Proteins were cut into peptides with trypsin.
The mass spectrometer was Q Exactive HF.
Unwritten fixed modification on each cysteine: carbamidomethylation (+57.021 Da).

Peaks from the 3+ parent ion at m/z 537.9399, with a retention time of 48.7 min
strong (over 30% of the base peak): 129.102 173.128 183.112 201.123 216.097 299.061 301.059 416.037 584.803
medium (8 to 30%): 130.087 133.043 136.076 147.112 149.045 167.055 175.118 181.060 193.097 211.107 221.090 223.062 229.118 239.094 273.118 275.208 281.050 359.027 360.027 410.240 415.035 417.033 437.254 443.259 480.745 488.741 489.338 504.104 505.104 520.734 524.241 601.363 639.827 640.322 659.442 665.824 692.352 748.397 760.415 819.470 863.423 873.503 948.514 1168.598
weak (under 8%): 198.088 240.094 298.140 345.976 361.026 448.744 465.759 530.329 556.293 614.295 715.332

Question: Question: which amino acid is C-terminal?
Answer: Lysine [K].

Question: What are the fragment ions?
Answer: 147.112 (y1 +K), 275.208 (y2 +K), 489.338 (y4 +TI), 659.442 (y6 +GI), 819.470 (y7 +C), 410.240 (y7++), 948.514 (y8 +E), 556.293 (y9++ +Y), 1168.598 (y10 +G), 584.803 (y10++), 692.352 (y12++ +SQ), 229.118 (b2 +EV), 129.102 (y1-H2O), 130.087 (y1-NH3), 465.759 (y8-H2O++), 639.827 (y11-H2O++), 640.322 (y11-NH3++), 211.107 (b2-H2O), 298.140 (b3-H2O), 201.123 (a2), 273.118 (internal SQG), 133.043 (imm. C(cam)), 136.076 (imm. Y)

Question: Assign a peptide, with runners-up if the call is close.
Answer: EVSQGYECGITIKK
Confidence in the match: 0.99

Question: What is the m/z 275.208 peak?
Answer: Ion: y2. m/z: 275.208. Corresponds to the last 2 residues (KK), charge 1+.